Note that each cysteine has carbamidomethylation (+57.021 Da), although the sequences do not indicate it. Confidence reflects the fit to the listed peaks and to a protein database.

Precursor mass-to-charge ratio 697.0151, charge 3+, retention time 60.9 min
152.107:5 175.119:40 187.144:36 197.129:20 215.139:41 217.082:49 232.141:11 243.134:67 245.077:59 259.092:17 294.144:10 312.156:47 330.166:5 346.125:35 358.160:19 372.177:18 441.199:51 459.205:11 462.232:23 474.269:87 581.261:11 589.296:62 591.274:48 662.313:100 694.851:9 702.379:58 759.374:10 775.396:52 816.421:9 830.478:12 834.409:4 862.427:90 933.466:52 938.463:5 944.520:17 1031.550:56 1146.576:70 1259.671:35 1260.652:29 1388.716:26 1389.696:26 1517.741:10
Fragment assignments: {"y4": 474.269, "y10": 1146.576, "EL internal": 243.134, "y5": 589.296, "DE internal": 245.077, "y6": 702.379, "y9": 1031.550, "b4-H2O": 441.199, "TD internal": 217.082, "b3-H2O": 312.156, "b2": 215.139, "y1": 175.119, "a2": 187.144, "y11": 1259.671, "TDE internal": 346.125, "y12": 1388.716, "b2-H2O": 197.129, "DEL internal": 358.160, "ELE internal": 372.177, "y8": 944.520, "EE internal": 259.092, "y7": 830.478, "b4": 459.205, "y13": 1517.741, "y13++": 759.374, "y12++": 694.851, "b3": 330.166}
Putative peptide: LTDELEELDSNKLDAVER [almost certain, 99%]
Modified residues: none
Molecular formula: C87H145N23O36
Monoisotopic mass: 2088.0223 Da
Error: +0.6 ppm
Matched intensity: 67%
Bond coverage: 14 of 17
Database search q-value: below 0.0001
Observed mass: 2088.023 Da

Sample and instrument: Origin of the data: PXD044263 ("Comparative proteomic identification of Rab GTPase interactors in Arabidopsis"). Source organism: Arabidopsis thaliana. Sample details: strain: Col-0; material: roots; treatment: naphthyl acetic acid; dose: 5 µM; time: 3 days after treatment (17 days growth); medium: 0.3x Murashige and Skoog, 1% sucrose, liquid; extract: anti-GFP co-immunoprecipitation of crosslinked microsomes. Proteolysis was carried out with trypsin. The experiment used Q Exactive as its mass spectrometer.